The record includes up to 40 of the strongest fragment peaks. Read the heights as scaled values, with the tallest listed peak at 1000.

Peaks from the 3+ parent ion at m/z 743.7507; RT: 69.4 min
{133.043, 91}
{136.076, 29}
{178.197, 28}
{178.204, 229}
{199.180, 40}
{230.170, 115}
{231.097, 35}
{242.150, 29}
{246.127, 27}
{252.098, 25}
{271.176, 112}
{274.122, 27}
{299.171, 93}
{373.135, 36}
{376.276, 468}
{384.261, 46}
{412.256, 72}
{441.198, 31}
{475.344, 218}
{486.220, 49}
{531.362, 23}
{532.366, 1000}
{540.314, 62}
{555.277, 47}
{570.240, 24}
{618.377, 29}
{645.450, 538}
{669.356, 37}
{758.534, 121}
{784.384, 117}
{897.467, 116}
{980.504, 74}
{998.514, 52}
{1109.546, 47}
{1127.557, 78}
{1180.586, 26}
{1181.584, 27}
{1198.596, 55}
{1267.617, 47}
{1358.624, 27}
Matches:
1. AGGILQEDITEAC(+57.02)LILGVK(+229.16), 99%
Modified residues: carbamidomethylation on C13 and a TMT 6/10/11-plex tag on K19
Precursor mass error: +0.6 ppm
Explained intensity: 87%
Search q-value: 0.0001
From protein: Alpha-aminoadipic semialdehyde synthase, mitochondrial (Aass, Q99K67)
Measured neutral mass: 2228.230 Da
Order taken from the database: A1-I4
Fragment annotation:
{133.043, 91} = C(cam) immonium
{136.076, 29} = ?
{178.197, 28} = ?
{178.204, 229} = ?
{199.180, 40} = ?
{230.170, 115} = intact tag
{231.097, 35} = TE internal
{242.150, 29} = LQ internal
{246.127, 27} = C(+57.02)L-CO internal
{252.098, 25} = ?
{271.176, 112} = a4
{274.122, 27} = C(+57.02)L internal
{299.171, 93} = b4
{373.135, 36} = QED internal
{376.276, 468} = y1
{384.261, 46} = a5
{412.256, 72} = b5
{441.198, 31} = ?
{475.344, 218} = y2
{486.220, 49} = LQED internal
{531.362, 23} = ?
{532.366, 1000} = y3
{540.314, 62} = b6
{555.277, 47} = ?
{570.240, 24} = ?
{618.377, 29} = ?
{645.450, 538} = y4
{669.356, 37} = b7
{758.534, 121} = y5
{784.384, 117} = b8
{897.467, 116} = b9
{980.504, 74} = b10-H2O
{998.514, 52} = b10
{1109.546, 47} = b11-H2O
{1127.557, 78} = b11
{1180.586, 26} = b12-H2O
{1181.584, 27} = b12-H2O isotope
{1198.596, 55} = b12
{1267.617, 47} = ?
{1358.624, 27} = b13

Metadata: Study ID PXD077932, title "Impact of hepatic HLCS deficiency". Source organism: Mus musculus. Sample conditions: run type: fraction series; material: liver; genotype: Hlcs floxed; time: 24 h fasted; tmt mix: eGFP-injected control and iCre-injected Hlcs liver knockout; fraction: 1. For digestion, trypsin was used. The measurements used Orbitrap Fusion Lumos as the mass spectrometer and HCD for fragmentation.